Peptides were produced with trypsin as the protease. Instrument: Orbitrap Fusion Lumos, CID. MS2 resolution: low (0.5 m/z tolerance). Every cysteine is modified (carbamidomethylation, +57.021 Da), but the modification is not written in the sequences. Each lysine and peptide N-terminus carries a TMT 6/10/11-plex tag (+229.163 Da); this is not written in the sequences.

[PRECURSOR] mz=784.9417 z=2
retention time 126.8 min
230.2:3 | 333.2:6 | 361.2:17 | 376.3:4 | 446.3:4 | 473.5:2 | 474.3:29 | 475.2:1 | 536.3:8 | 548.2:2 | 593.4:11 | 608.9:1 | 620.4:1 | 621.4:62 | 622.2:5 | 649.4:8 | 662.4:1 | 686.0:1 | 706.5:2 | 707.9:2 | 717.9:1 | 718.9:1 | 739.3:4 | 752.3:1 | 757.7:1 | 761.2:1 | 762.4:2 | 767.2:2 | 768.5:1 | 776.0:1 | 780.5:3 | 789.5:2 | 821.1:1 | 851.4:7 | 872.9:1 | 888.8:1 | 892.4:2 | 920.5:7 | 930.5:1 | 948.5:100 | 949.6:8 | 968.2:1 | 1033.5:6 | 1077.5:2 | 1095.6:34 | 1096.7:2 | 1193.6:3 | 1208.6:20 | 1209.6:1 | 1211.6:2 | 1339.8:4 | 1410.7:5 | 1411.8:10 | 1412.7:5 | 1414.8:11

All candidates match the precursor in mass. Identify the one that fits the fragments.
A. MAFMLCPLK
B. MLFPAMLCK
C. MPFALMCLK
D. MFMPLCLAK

B (MLFPAMLCK).

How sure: near certain, 99%
Explained peaks:
  333.2 a1
  361.2 b1
  376.3 y1
  446.3 a2
  474.3 b2
  475.2 b2 isotope
  536.3 y2
  593.4 a3
  621.4 b3
  622.2 b3 isotope
  649.4 y3
  780.5 y4
  789.5 b5
  851.4 y5
  920.5 b6
  948.5 y6
  949.6 y6 isotope
  1033.5 b7
  1095.6 y7
  1096.7 y7 isotope
  1193.6 b8
  1208.6 y8
  1209.6 y8 isotope